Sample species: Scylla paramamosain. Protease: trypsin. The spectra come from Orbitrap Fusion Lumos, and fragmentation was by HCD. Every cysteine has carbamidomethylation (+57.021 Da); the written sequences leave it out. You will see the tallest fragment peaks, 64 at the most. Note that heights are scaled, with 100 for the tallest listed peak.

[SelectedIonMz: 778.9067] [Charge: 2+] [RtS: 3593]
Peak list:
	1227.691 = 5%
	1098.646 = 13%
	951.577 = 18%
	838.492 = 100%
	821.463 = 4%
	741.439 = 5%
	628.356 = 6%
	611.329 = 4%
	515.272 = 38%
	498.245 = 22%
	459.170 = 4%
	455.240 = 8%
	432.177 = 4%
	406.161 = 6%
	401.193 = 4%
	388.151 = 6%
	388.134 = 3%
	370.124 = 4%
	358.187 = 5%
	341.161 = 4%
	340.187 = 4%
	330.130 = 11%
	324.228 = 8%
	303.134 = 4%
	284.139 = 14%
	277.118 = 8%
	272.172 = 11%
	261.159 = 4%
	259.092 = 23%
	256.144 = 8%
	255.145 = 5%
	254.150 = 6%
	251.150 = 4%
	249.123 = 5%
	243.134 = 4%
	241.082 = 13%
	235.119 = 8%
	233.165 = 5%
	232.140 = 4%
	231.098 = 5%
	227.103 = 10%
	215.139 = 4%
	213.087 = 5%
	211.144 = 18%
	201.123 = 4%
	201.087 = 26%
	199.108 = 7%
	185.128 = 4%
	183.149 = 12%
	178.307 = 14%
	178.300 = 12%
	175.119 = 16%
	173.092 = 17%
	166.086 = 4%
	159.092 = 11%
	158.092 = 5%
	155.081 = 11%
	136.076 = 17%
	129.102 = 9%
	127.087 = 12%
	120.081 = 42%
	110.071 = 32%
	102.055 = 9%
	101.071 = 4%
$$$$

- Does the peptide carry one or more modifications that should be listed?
  Negative.

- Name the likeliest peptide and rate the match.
  AEEEFLPLLPWGR [0.99]

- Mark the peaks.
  {"y1+ +R": 175.119, "y2+ +G": 232.140, "y4+ +PW": 515.272, "y5+ +L": 628.356, "y6+ +L": 741.439, "y7+ +P": 838.492, "y8+ +L": 951.577, "y9+ +F": 1098.646, "y10+ +E": 1227.691, "b2+ +AE": 201.087, "b3+ +E": 330.130, "b4+ +E": 459.170, "y1-NH3+": 158.092, "y3-NH3+": 401.193, "y4-NH3+": 498.245, "y5-NH3+": 611.329, "y7-NH3+": 821.463, "a2+": 173.092, "int(LP-CO)": 183.149, "int(LP)": 211.144, "int(EE-CO)": 231.098, "int(FL-CO)": 233.165, "int(EE-H2O)": 241.082, "int(EF-CO)": 249.123, "int(PW-CO)": 256.144, "int(EE)": 259.092, "int(FL)": 261.159, "int(EF)": 277.118, "int(PW)": 284.139, "int(LPL)": 324.228, "int(PWG)": 341.161, "int(EEE-H2O)": 370.124, "int(EEE)": 388.134, "int(EEF-H2O)": 388.151, "int(EEF)": 406.161, "Imm-E": 102.055, "Imm-F": 120.081, "Imm-W": 159.092}

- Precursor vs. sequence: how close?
  Calc. m/z 778.9090, error -3.0 ppm.